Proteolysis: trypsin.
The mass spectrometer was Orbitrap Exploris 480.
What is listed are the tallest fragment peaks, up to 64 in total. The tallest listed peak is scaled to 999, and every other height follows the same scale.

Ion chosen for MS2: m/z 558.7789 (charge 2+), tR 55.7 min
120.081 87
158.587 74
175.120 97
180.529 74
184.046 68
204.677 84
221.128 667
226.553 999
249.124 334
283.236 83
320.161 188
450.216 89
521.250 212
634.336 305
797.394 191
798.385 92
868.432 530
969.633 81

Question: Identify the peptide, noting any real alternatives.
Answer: TFAYIASGMR
Match confidence: very strong

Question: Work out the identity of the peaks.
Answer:
- 221.128: a2
- 868.432: y8
- 249.124: b2
- 634.336: y6
- 521.250: y5
- 797.394: y7
- 320.161: b3
- 175.120: y1
- 450.216: y4
- 120.081: imm F

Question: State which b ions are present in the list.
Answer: b2 and b3.

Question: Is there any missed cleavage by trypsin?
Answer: The peptide contains none.

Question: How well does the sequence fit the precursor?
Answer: The calculated m/z comes out at 558.7790, for an error of -0.1 ppm.